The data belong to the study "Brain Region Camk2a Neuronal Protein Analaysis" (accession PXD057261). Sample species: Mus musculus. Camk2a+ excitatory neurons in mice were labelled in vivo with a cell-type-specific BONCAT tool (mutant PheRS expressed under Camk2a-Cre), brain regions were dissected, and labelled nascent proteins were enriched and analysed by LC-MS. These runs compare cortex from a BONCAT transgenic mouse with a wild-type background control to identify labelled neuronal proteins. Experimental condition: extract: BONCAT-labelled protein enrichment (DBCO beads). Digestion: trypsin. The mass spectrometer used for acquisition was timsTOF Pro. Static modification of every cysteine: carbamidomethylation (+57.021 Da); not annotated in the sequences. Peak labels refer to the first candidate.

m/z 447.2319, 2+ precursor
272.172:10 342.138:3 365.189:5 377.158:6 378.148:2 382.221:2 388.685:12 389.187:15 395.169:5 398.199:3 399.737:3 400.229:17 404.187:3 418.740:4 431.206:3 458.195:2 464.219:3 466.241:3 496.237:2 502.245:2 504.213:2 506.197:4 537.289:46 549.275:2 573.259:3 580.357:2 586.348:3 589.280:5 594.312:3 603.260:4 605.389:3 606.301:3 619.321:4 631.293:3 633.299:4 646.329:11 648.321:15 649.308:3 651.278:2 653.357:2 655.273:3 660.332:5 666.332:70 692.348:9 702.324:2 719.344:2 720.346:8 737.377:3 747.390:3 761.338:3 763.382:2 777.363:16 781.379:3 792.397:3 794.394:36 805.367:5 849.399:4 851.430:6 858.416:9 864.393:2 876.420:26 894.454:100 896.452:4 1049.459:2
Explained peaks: y2 (272.172) | int(QEH-H2O) (377.158) | y3-H2O (382.221) | y6-NH3^2 (389.187) | int(QEH) (395.169) | y3 (400.229) | y4 (537.289) | y5-H2O (648.321) | y5-NH3 (649.308) | y5 (666.332) | b6-NH3 (702.324) | b6 (719.344) | y6-NH3 (777.363) | y6 (794.394)
Best candidate: VQEHQPR (confidence 99%)
PTMs: none | Theoretical neutral mass: 892.4515 Da | Error: -2.5 ppm | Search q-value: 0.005 | Source protein: Serine incorporator 3 (Serinc3, Q9QZI9) | Location: 260-266 | Precursor neutral mass: 892.449 Da | Residues the ladder does not order: none